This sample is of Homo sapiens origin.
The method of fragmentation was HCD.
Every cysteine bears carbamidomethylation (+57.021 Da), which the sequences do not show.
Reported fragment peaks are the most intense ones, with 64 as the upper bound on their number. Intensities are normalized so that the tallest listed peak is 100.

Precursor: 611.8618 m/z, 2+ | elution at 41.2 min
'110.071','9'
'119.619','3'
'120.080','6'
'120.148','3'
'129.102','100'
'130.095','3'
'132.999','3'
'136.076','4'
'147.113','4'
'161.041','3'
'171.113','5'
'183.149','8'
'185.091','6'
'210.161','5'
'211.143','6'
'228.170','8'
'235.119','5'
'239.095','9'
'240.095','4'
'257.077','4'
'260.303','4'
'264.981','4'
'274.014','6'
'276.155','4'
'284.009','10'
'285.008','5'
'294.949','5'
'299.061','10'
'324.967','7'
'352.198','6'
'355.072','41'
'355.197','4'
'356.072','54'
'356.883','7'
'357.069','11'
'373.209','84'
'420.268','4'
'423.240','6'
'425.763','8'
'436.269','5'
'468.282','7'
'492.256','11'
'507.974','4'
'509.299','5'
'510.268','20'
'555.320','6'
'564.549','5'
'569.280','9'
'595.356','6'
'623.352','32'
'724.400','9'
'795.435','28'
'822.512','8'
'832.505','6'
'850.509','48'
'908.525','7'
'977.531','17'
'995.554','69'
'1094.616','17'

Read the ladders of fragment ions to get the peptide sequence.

The precursor is at m/z 611.8618, its charge is 2+, and its neutral mass is 1221.709 Da.

The y-ion series, read from the C-terminus, with a start of 19.018 (water plus a proton):
y(n) 276.155: +257.137 = a gap that fits E + K, or R + T (order open)
y(n) 373.209: +97.054 = P
y(n) 510.268: +137.059 = H
y(n) 623.352: +113.084 = L/I
y(n) 724.400: +101.048 = T
y(n) 795.435: +71.035 = A
y(n) 908.525: +113.090 = L/I
y(n) 995.554: +87.029 = S
y(n) 1094.616: +99.062 = V
Interval from the last y ion to the full peptide (MH+): 128.10 = K

b series, read from the N-terminus, starting from a proton (1.007):
b2 228.170: +227.163 = a gap that fits K + V (order open)
b(n) 850.509: +622.339 = an unresolved gap

These singly charged ions give only part of the sequence: KVSLATLHP<257.137>. I and L are not distinguished.

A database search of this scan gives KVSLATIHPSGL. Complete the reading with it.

257.137: SGL, 257.138 by calculation
Whole peptide: calculated 1221.708 Da, measured 1221.709.

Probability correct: 99%
Fragment annotation: 110.071 -> imm. H | 171.113 -> y2-H2O | 185.091 -> int PS | 210.161 -> b2-H2O | 211.143 -> b2-NH3 | 228.170 -> b2 | 235.119 -> int HP | 276.155 -> y3 | 352.198 -> int TIH | 355.197 -> y4-H2O | 373.209 -> y4 | 425.763 -> b8++ | 492.256 -> y5-H2O | 510.268 -> y5 | 623.352 -> y6 | 724.400 -> y7 | 795.435 -> y8 | 832.505 -> b8-H2O | 850.509 -> b8 | 908.525 -> y9 | 977.531 -> y10-H2O | 995.554 -> y10 | 1094.616 -> y11